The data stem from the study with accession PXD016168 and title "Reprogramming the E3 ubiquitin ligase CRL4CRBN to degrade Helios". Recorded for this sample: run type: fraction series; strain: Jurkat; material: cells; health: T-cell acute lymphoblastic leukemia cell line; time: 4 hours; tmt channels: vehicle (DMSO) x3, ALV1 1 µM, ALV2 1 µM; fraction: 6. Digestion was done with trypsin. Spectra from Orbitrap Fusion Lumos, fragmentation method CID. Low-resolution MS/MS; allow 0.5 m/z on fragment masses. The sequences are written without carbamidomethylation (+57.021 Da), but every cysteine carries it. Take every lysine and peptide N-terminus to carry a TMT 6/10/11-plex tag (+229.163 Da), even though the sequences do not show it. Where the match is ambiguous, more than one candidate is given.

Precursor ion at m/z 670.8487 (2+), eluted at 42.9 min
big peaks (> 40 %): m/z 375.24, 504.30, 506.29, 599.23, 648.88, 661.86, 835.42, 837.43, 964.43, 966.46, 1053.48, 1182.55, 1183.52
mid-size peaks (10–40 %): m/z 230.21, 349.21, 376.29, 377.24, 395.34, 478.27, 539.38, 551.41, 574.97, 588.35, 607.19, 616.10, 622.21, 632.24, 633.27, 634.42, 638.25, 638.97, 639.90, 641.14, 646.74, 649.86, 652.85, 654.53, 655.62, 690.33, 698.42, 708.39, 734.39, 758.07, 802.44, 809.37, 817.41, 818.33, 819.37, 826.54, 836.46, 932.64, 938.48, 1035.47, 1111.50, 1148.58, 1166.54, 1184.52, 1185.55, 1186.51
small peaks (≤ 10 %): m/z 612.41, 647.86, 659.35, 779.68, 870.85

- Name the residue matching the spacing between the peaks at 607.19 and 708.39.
  The peaks are 101.20 apart, matching threonine (T) with residue mass 101.05.

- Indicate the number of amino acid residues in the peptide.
  It has 9 residues.

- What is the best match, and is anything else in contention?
  FETTEESLR
Reliability: 0.99

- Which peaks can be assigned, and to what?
  375.24  y3
504.30  y4
633.27  y5
734.39  y6
835.42  y7
964.43  y8
377.24  b1
506.29  b2
607.19  b3
708.39  b4
837.43  b5
966.46  b6
1053.48  b7
1166.54  b8
690.33  b4-H2O
1035.47  b7-H2O
1148.58  b8-H2O
349.21  a1
478.27  a2
938.48  a6
661.86  prec-H2O^2
376.29  y3 M+1
836.46  y7 M+1

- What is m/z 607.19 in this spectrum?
  m/z 607.19, ion b3, the first 3 residues (FET), charge 1+.